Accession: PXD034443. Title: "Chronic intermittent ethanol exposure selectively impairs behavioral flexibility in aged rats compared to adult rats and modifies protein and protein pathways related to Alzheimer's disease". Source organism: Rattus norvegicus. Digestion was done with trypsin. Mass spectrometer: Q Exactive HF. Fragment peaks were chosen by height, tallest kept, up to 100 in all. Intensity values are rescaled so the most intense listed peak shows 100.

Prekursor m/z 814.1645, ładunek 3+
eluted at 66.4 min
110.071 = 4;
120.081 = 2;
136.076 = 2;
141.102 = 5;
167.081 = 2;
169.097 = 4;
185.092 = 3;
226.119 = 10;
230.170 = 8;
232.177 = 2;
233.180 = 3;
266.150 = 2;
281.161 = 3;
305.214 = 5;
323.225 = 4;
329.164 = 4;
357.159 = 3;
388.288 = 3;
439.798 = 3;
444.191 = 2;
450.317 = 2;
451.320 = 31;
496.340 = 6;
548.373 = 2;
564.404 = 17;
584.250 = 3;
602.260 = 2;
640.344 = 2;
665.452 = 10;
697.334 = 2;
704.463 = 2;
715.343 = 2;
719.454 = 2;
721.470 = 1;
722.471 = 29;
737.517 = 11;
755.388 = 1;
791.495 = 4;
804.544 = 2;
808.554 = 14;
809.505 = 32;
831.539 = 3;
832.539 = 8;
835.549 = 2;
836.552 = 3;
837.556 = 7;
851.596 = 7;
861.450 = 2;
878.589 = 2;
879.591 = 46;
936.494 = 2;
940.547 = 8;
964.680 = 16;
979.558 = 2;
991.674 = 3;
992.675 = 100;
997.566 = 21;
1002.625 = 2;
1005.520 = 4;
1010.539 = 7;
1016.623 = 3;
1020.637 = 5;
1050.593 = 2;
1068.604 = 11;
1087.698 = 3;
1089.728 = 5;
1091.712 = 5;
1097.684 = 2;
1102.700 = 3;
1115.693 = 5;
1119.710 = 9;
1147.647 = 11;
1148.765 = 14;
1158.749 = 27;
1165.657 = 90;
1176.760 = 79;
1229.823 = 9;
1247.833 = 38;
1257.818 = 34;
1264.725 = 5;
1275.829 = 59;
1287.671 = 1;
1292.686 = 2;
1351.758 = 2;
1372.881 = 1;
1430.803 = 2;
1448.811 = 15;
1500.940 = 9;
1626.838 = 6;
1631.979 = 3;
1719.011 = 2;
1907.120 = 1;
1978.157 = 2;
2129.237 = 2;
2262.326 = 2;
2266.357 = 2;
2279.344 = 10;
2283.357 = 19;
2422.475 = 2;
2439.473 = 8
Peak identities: 141.102 = int PA-CO | 167.081 = int PS-H2O | 169.097 = int PA | 185.092 = int PS | 226.119 = int PAG | 305.214 = intact tag | 357.159 = int PAGM | 444.191 = int PAGMS | 451.320 = y1 | 564.404 = y2 | 665.452 = y3 | 704.463 = y4-H2O | 722.471 = y4 | 737.517 = b1 | 791.495 = y5-H2O | 808.554 = b2 | 809.505 = y5 | 851.596 = a3 | 879.591 = b3 | 940.547 = y6 | 964.680 = a4 | 979.558 = y7-H2O | 992.675 = b4 | 997.566 = y7 | 1050.593 = y8-H2O | 1068.604 = y8 | 1089.728 = b5 | 1147.647 = y9-H2O | 1148.765 = a6 | 1158.749 = b6-H2O | 1165.657 = y9 | 1176.760 = b6 | 1247.833 = a7 | 1257.818 = b7-H2O | 1264.725 = y10 | 1275.829 = b7 | 1351.758 = y11 | 1372.881 = b8 | 1430.803 = y12-H2O | 1448.811 = y12 | 1500.940 = b10 | 1631.979 = b11 | 1719.011 = b12
Suggested sequence: (tmtpro)-K(tmtpro)AALPSVPAGMSGTLK(tmtpro) (0.99)
Mods: a TMTpro tag on the N-terminus, a TMTpro tag on K1 and a TMTpro tag on K16
Calculated mass: 2439.4705 Da
Precursor mass error: +0.5 ppm
Bond coverage: 15 of 15
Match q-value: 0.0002
Measured neutral mass: 2439.472 Da
Residues the ladder does not order: none